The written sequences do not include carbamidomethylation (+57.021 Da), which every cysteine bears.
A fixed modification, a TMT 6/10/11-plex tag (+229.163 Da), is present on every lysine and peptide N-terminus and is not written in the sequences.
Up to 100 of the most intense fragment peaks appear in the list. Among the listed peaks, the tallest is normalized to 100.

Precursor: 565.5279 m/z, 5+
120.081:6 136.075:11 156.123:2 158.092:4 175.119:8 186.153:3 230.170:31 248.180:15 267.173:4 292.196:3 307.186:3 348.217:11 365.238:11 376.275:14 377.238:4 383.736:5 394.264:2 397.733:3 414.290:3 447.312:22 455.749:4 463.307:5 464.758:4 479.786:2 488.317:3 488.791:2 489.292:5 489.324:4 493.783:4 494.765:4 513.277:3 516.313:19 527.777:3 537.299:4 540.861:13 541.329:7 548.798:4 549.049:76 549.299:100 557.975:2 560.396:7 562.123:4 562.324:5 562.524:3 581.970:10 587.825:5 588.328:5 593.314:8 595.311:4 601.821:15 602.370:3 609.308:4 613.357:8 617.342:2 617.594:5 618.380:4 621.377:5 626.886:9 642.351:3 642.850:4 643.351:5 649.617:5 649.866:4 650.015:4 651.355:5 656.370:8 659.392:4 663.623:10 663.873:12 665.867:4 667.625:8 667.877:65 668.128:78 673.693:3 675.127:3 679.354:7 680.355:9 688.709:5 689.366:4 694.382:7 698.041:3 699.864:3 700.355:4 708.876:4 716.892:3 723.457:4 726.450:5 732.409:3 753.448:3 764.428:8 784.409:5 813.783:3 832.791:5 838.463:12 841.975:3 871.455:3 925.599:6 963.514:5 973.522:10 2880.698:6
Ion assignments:
y_1 376.275
y_2 447.312
y_3 560.396
y_4 723.457
y_5 2+ 540.861
y_7 2+ 626.886
y_10 3+ 541.329
y_12 3+ 613.357
y_13 3+ 656.370
y_14 3+ 694.382
y_16 3+ 764.428
b_1 377.238
b_2 2+ 267.173
b_6 2+ 493.783
b_7 2+ 537.299
b_8 2+ 601.821
b_9 2+ 651.355
b_13 3+ 581.970
y_9-NH3 2+ 753.448
b_2-NH3 516.313
b_3-NH3 2+ 307.186
b_4-NH3 726.450
b_9-H2O 2+ 642.351
b_10-NH3 2+ 699.864
p-NH3 5+ 562.123
immonium F 120.081
immonium Y 136.075
whole tag 230.170
p-NH3 5+ 13C 562.324
p-NH3 5+ 13C2 562.524
b_9-H2O 2+ 13C 642.850
b_9-H2O 2+ 13C2 643.351
Putative peptide: FRPLNESEVNRGDKYIAK
Reliability: 99%
Alternatives: -
PTMs: only the fixed ones | Formula: C118[13C]12H210N31[15N]3O35 | Theoretical neutral mass: 2822.6011 Da | Precursor mass error: +0.7 ppm | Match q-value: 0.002 | Protein: Kinesin-1 heavy chain (KIF5B, P33176) | Residues: 15-32 | Taxon: Homo sapiens | Precursor neutral mass: 2822.603 Da | Residues the ladder does not order: P3-L4, N10-R11, G12-D13

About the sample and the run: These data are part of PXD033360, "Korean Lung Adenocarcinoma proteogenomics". Sample: Homo sapiens. Sample conditions: material: lung tissue; clinical group: never-smoker lung adenocarcinoma without EGFR or ALK alteration; extract: tryptic peptides, high-pH reversed-phase fraction, global proteome; fraction: 16. Proteolysis: trypsin. Acquisition details: instrument Q Exactive, fragmentation HCD.